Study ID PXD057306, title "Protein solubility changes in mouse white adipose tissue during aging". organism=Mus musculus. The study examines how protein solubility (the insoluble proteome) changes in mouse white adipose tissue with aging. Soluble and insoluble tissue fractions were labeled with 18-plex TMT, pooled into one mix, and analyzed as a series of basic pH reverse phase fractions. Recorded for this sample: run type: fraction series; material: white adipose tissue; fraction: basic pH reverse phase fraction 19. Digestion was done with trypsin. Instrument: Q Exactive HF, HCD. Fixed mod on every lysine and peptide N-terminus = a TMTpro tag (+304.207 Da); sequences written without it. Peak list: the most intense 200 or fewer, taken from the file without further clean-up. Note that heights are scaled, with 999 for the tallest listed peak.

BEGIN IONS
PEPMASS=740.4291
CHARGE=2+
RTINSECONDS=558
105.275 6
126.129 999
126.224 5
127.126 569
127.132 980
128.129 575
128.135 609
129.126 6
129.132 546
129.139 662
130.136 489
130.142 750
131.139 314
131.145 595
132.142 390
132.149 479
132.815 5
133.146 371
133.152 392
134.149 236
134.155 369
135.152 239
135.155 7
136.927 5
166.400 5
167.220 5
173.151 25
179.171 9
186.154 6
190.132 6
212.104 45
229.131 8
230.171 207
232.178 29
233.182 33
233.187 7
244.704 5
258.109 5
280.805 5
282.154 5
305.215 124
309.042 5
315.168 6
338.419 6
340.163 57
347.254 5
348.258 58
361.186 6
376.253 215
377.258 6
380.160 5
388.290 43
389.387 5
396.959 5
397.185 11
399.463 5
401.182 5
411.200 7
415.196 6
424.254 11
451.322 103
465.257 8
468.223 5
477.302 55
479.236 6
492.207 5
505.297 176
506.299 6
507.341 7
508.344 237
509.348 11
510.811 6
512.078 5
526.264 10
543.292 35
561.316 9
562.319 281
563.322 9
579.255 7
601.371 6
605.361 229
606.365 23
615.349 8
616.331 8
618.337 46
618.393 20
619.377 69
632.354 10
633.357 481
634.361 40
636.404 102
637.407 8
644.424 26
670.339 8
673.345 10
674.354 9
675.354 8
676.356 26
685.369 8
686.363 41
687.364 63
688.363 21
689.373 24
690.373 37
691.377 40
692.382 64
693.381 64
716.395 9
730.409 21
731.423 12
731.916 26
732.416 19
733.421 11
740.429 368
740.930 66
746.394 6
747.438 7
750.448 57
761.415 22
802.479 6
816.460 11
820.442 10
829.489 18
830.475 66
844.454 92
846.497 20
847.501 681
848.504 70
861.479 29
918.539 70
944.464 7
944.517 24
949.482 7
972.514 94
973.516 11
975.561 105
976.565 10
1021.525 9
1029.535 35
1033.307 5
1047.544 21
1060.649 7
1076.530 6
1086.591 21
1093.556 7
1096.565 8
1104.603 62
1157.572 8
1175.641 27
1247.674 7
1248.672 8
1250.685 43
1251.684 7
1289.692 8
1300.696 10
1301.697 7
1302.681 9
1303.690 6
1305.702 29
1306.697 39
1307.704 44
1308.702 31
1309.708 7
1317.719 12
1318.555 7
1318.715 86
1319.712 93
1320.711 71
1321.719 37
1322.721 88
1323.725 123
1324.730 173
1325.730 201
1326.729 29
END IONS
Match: AEGAPNQGK
Probability: 99%
Modifications: only the fixed ones | Chemical formula: C51[13C]14H108N14[15N]4O20 | Explained intensity: 85% | From protein: Ribosome-binding protein 1 (Rrbp1, Q99PL5) | Species: Mus musculus
Ion assignments:
126.129,tag reporter
127.132,tag reporter
130.142,tag reporter
847.501,y5
129.139,tag reporter
128.135,tag reporter
131.145,tag reporter
128.129,tag reporter
127.126,tag reporter
129.132,tag reporter
130.136,tag reporter
633.357,b4
132.149,tag reporter
133.152,tag reporter
132.142,tag reporter
133.146,tag reporter
134.155,tag reporter
740.429,prec^2
131.139,tag reporter
562.319,b3
135.152,tag reporter
508.344,y2
134.149,tag reporter
605.361,a4
376.253,b1
505.297,b2
305.215,tag ion
975.561,y7
451.322,y1
636.404,y3
972.514,b7
844.454,b6
918.539,y6
848.504,y5 13C
619.377,y3-NH3
830.475,y5-NH3
740.930,prec^2 13C
1104.603,y8
348.258,a1
340.163,int PNQ
750.448,y4
477.302,a2
212.104,int PN
634.361,b4 13C
1029.535,b8
731.916,prec-NH3^2
944.517,a7
606.365,a4 13C
1086.591,y8-H2O
730.409,b5
618.393,y3-H2O
732.416,prec-NH3^2 13C
731.423,prec-H2O^2
424.254,y5^2
509.348,y2 13C
816.460,a6
973.516,b7 13C
397.185,int PNQG
976.565,y7 13C
563.322,b3 13C
637.407,y3 13C
615.349,b4-H2O
411.200,int APNQ
135.155,tag reporter
129.126,tag reporter
377.258,b1 13C
506.299,b2 13C
258.109,int EGA